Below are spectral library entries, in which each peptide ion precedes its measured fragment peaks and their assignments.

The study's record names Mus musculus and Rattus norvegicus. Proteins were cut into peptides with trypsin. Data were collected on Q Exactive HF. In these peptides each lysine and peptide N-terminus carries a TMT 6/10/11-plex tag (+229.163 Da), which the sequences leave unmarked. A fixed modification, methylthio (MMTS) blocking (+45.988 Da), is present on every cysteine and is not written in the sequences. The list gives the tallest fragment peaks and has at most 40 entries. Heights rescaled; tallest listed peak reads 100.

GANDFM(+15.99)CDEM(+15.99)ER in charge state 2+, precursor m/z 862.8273
112.0864	8	immonium R-NH3
116.0700	4	?
120.0801	7	immonium F
136.0750	32	?
138.0541	4	?
143.0805	4	?
158.0915	5	y1-NH3
175.1179	30	y1
230.1686	49	tag ion
287.1898	6	b1
304.1592	7	y2
358.2280	5	b2
376.2735	5	?
472.2684	6	b3
516.2368	8	y4-CH4SO
580.2382	6	y4
587.2939	46	b4
734.3620	7	b5
793.8218	17	?
798.8293	100	?
820.7440	27	?
822.3227	20	?
830.8287	87	parent-CH4SO²⁺
842.0806	24	?
842.4151	25	?
843.3010	7	?
855.3250	6	?
1081.4247	9	b8-CH4SO
How sure: very strong, 99%